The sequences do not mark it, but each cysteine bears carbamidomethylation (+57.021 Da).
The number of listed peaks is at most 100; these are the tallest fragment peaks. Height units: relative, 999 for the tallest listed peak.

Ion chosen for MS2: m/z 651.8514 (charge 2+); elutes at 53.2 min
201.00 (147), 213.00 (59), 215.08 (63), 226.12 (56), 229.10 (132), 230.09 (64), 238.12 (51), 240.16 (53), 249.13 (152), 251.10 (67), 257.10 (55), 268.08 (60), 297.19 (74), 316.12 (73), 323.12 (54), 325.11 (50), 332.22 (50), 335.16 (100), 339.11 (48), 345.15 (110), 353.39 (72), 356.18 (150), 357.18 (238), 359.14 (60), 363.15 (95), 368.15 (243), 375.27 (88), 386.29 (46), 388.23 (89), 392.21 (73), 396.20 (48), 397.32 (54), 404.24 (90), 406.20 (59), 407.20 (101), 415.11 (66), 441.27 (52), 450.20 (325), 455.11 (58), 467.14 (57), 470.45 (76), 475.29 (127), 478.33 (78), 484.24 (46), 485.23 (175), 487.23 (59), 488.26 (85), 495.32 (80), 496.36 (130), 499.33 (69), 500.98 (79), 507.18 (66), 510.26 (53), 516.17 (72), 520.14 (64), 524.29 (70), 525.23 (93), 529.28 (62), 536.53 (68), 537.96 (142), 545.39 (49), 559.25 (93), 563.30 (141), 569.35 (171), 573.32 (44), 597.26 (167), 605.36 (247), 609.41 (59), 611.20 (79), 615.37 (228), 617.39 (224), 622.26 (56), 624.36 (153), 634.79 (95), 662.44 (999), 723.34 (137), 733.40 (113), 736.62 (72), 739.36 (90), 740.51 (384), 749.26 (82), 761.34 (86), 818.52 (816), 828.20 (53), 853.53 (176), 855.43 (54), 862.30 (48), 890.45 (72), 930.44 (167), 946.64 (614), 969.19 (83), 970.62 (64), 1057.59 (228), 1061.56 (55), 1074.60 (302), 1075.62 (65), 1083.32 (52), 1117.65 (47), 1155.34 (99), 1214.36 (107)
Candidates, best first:
1. VEQQGVVLDSTK (prob. 0.99)
Elemental formula: C55H95N15O21
Explained intensity: 45%
Cleavages seen: 8 of 11
Order not fixed by the main ion series: V1-E2, S10-K12
Peak annotations:
335.16  y3
450.20  y4
563.30  y5
662.44  y6
761.34  y7
818.52  y8
946.64  y9
1074.60  y10
537.96  y10++
229.10  b2
357.18  b3
485.23  b4
740.51  b7
853.53  b8
545.39  y5-H2O
1057.59  y10-NH3
339.11  b3-H2O
524.29  b5-H2O
525.23  b5-NH3
624.36  b6-NH3
723.34  b7-NH3
1075.62  y10 iso1

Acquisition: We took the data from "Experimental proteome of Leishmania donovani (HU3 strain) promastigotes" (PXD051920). Sampled organism(s): Leishmania donovani. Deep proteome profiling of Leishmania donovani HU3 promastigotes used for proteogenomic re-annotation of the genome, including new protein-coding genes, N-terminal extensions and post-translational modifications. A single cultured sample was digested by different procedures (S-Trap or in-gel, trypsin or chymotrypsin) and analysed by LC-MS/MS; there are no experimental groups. The sample: strain: HU3; material: promastigote cells; time: mid-logarithmic growth phase; medium: RPMI with 10% fetal bovine serum and hemin. Digestion of the proteins employed trypsin. Instrument for these spectra: LTQ Orbitrap Velos. Fragments were measured at unit resolution, so match them within 0.5 m/z.